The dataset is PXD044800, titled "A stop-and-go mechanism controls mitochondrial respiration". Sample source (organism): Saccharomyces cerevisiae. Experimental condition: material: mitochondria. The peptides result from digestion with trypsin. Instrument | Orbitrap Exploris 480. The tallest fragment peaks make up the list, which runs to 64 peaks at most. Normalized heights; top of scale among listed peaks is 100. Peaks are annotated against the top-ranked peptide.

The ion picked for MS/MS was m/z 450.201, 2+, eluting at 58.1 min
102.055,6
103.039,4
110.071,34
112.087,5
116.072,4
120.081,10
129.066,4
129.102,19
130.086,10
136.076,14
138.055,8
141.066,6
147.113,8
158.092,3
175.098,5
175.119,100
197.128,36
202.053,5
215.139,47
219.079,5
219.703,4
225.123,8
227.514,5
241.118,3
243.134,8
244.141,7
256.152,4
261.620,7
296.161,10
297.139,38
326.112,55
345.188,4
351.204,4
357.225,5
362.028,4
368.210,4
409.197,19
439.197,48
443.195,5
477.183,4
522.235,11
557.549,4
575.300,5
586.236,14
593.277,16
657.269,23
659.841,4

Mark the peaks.
y(1) 175.119, y(2) 326.112, y(3) 439.197, y(4) 586.236, y(5) 657.269, b(2) 243.134, y(1)-NH3 158.092, y(4)-CH4SO 522.235, b(2)-H2O 225.123, b(3)-H2O 296.161, b(4)-H2O 443.195, a(1) 102.055, a(2) 215.139, internal AM[Oxidation] 219.079, imm. R-NH3 112.087

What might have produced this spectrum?
1) ELAM[Oxidation]LC[Trioxidation]R 90%

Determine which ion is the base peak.
m/z 175.119 is y(1): the last residue (R), charge 1+.

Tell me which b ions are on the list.
b2.